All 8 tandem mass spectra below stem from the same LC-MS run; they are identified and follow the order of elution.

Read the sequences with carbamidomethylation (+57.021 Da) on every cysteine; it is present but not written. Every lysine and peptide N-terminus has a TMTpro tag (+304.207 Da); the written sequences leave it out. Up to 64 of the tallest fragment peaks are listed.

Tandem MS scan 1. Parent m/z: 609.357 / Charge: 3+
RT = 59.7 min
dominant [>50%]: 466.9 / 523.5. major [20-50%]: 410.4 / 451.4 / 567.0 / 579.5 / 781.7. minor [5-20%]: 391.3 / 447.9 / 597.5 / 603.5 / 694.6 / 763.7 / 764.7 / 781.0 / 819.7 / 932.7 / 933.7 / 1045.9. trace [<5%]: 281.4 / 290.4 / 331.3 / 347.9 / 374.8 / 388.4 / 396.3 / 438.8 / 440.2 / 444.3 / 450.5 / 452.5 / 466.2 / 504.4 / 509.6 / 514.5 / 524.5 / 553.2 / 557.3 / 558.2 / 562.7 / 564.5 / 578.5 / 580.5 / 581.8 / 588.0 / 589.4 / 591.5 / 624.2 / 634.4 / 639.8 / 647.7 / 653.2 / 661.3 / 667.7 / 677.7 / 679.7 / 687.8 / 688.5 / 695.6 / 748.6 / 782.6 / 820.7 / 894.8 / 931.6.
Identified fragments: b7^2 523.5; b6^2 466.9; y4 781.7; y1 451.4; b8^2 567.0; b5^2 410.4; y2 579.5; b6 932.7; b5 819.7; y3 694.6; b7 1045.9; p-18^3 603.5; y4-18 763.7; y5^2 447.9; b6 iso1 933.7; y4 iso1 782.6; y1 iso1 452.5; y5 894.8; b4 748.6; y2^2 290.4; b3 634.4; b5 iso1 820.7; y3 iso1 695.6; y2 iso1 580.5
ID: ETVNALISDQK - almost certain, 99%
Modified residues: only the fixed ones | Intensity explained: 79% | Bonds covered: 8 of 10 | Taxon: Homo sapiens

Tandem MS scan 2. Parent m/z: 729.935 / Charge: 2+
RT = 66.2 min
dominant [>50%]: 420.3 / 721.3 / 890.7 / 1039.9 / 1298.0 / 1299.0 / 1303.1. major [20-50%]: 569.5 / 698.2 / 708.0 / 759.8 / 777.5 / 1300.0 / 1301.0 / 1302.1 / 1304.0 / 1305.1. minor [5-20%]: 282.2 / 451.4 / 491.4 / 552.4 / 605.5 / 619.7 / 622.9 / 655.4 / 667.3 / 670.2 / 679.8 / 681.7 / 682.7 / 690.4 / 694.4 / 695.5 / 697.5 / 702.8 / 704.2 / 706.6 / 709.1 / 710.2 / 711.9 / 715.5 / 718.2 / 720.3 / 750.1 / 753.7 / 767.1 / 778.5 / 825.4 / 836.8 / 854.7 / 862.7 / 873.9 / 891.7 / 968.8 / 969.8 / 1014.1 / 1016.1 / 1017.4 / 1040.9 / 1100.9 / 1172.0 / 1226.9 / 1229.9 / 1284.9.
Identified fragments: y10 1039.9; b6 890.7; b1 420.3; p-18^2 721.3; y5 569.5; b5 777.5; y10 iso1 1040.9; b10 1284.9; y9 968.8; b9 1172.0; b3 605.5; y6 682.7; y7 753.7; y8 854.7; b2 491.4; b8 1100.9; y9 iso1 969.8; b6 iso1 891.7; y8-18 836.8; b4 706.6; b5 iso1 778.5; a6 862.7
ID: DANTALPLALR - almost certain, 99%
Modified residues: only the fixed ones | Intensity explained: 44% | Bonds covered: 9 of 10 | Taxon: Homo sapiens

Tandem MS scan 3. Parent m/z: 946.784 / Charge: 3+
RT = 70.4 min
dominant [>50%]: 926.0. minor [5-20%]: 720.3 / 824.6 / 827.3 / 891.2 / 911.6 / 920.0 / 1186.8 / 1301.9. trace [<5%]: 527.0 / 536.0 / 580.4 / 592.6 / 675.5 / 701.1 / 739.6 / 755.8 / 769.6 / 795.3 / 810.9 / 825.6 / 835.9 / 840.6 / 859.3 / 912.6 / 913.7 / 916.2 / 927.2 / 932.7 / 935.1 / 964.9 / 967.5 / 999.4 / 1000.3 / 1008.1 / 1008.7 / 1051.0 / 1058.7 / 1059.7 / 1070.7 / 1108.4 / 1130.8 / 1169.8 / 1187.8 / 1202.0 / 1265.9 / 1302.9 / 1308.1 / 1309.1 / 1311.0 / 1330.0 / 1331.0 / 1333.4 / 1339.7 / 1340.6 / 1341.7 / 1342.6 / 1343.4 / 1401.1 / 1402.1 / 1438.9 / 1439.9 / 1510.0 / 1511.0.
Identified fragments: y17^2 926.0; b12^2 827.3; y9 911.6; y8 824.6; y13^2 720.3; y11 1186.8; b13^2 891.2; y10 1058.7; y19^2 1051.0; y13 1438.9; y14^2 755.8; y8 iso1 825.6; y11 iso1 1187.8; b4 739.6; y9 iso1 912.6; y13 iso1 1439.9; b14^2 964.9; b10 1401.1; b8 1202.0; y14 1510.0; b11^2 769.6; y10 iso1 1059.7; y14 iso1 1511.0; b9 1330.0; b9 iso1 1331.0; b10 iso1 1402.1
ID: AM(ox)TDTFTLQAHDQFSPFSSSSGR - almost certain, 99%
Modified residues: oxidation on M2 | Intensity explained: 67% | Bonds covered: 10 of 22 | Taxon: Homo sapiens

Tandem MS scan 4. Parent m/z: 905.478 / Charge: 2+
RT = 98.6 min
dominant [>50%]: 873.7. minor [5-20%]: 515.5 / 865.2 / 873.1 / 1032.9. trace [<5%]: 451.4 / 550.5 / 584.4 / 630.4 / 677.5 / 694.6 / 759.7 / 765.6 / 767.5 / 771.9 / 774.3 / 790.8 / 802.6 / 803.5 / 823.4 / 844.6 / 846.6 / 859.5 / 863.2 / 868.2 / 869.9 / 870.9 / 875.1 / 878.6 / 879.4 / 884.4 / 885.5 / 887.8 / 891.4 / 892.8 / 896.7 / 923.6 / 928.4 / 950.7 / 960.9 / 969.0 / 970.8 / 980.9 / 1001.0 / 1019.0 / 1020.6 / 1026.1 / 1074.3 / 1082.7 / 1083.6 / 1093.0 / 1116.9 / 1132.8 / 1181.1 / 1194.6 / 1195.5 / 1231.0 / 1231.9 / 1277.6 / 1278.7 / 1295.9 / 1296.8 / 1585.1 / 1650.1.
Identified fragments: y4 515.5; b8 1295.9; y9 1116.9; p-18^2 896.7; y5 630.4; b3 694.6; b8 iso1 1296.8
ID: QM(ox)NPFIEDILNR - highly likely, 90%
Modified residues: oxidation on M2 | Intensity explained: 10% | Bonds covered: 3 of 11 | Taxon: Homo sapiens

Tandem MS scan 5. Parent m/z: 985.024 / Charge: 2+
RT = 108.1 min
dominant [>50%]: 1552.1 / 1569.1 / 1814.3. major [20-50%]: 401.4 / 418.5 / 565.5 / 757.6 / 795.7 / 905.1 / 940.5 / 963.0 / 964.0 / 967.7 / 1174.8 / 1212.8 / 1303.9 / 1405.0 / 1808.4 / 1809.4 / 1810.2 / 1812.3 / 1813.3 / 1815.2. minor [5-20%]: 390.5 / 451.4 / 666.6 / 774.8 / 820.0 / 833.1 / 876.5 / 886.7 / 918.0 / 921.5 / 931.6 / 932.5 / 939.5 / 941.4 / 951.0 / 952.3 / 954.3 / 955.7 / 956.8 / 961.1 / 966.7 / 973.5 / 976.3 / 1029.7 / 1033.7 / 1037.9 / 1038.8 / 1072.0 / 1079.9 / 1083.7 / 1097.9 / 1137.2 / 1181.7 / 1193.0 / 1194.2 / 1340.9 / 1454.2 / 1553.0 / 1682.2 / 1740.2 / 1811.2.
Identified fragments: y12 1552.1; b10 1569.1; y11 1405.0; b1 418.5; y9 1174.8; b7 1212.8; b4 795.7; y10 1303.9; y3 401.4; y6 757.6; b2 565.5; p-18^2 976.3; b5 955.7; b3 666.6; b8 1340.9; y7 886.7; b6 1083.7; b11 1682.2; y12 iso1 1553.0; b5 iso1 956.8; a1 390.5; b9 1454.2
ID: LFTECQEQLDILR - almost certain, 99%
Modified residues: only the fixed ones | Intensity explained: 45% | Bonds covered: 11 of 12 | Taxon: Homo sapiens

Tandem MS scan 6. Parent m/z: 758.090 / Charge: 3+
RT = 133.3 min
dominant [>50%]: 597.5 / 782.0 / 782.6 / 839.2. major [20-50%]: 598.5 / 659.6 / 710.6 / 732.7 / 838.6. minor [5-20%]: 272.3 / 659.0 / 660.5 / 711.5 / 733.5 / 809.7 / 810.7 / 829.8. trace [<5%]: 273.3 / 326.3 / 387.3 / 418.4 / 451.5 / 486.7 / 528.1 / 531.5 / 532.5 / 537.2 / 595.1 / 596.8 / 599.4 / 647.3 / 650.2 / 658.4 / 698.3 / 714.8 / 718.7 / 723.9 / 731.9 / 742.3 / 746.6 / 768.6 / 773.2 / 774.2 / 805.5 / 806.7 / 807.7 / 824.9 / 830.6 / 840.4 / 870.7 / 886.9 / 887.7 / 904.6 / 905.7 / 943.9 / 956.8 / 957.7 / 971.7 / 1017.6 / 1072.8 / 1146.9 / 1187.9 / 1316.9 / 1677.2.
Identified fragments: y5 597.5; b11^2 782.0; b12^2 838.6; b10^2 732.7; b3 659.6; y5 iso1 598.5; y6 710.6; y2 272.3; y7 809.7; b9^2 659.0; b3 iso1 660.5; y6 iso1 711.5; y7 iso1 810.7; b12-18^2 829.8; b11-18^2 773.2; b9-18^2 650.2; b2 531.5; y8 956.8; b6 971.7; b14^2 943.9; y14^2 807.7; b1 418.4; b9 1316.9; y3 387.3; b7 1072.8; y8 iso1 957.7; b5 870.7; b2 iso1 532.5
ID: ILQPNTTDEFVIPLDPR - almost certain, 99%
Modified residues: only the fixed ones | Intensity explained: 64% | Bonds covered: 12 of 16 | Taxon: Homo sapiens

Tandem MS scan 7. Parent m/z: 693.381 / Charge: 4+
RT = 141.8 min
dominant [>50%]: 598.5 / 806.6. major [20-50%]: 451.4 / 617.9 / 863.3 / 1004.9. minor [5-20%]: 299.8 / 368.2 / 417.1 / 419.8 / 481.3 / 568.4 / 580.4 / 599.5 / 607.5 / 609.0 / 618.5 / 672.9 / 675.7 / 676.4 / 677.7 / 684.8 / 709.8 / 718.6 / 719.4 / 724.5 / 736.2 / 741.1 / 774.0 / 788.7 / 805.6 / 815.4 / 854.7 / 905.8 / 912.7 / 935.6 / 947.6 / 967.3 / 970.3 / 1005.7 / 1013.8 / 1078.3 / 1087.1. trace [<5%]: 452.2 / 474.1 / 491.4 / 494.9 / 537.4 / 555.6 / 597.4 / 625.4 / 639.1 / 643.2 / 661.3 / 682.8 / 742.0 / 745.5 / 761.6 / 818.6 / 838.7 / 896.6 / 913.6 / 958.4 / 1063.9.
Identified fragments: y2 598.5; y1 451.4; b9^2 617.9; b13^2 863.3; b16-18^2 1004.9; b9-18^2 609.0; b11^2 741.1; b15^2 970.3; b14^2 912.7; b16^2 1013.8; b6 935.6; b17-18^2 1078.3; b5^2 419.8; b17^2 1087.1; y2 iso1 599.5; y5 947.6; b12^2 805.6; y2-18 580.4; y14^2 967.3; y11^2 818.6; b2-18 537.4; y3 745.5; b5 838.7; y1 iso1 452.2; b2 555.6
ID: LHLGIPEAVFVEDVDSFM(ox)K - almost certain, 99%
Modified residues: oxidation on M18 | Intensity explained: 51% | Bonds covered: 13 of 18 | Taxon: Homo sapiens

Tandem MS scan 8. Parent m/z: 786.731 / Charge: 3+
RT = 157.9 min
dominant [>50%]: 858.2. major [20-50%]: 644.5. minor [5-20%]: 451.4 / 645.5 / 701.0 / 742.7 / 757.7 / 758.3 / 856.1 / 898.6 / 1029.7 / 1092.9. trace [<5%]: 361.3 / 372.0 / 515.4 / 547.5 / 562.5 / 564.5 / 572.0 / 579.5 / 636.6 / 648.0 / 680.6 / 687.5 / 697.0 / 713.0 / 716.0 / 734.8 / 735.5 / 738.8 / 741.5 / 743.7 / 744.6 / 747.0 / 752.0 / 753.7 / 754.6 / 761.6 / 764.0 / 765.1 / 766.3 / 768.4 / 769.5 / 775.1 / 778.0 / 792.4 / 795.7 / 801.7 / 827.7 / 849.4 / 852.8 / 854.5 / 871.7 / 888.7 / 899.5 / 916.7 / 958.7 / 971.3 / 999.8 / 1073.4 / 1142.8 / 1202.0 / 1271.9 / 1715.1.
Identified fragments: b12^2 858.2; y4 644.5; y5 757.7; b5-18 898.6; b15^2 1092.9; y4 iso1 645.5; b9^2 701.0; b6 1029.7; b8^2 636.6; b4 769.5; b11^2 801.7; y12^2 795.7; b7^2 572.0; b7 1142.8; b10^2 744.6; b5 916.7; y6 871.7; y7 958.7; b5-18 iso1 899.5; b12 1715.1; y2 361.3; b8 1271.9; y3 547.5
ID: GDEYFILEESNLPWWR - almost certain, 99%
Modified residues: only the fixed ones | Intensity explained: 69% | Bonds covered: 12 of 15 | Taxon: Homo sapiens

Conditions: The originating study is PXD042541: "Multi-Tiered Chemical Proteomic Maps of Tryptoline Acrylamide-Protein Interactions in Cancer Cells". Organism of origin: Homo sapiens. The study maps protein targets of stereochemically defined, alkyne-tagged tryptoline acrylamide electrophiles (stereoprobes) in human cancer cells. It combines protein-directed and cysteine-directed activity-based protein profiling of compound-treated cells. Each run appears to combine several compound treatments in one multiplexed sample. The sample: strain: Ramos; material: cells. Protease: trypsin. Peptides were fragmented with CID. Fragment m/z values are accurate only to about 0.5.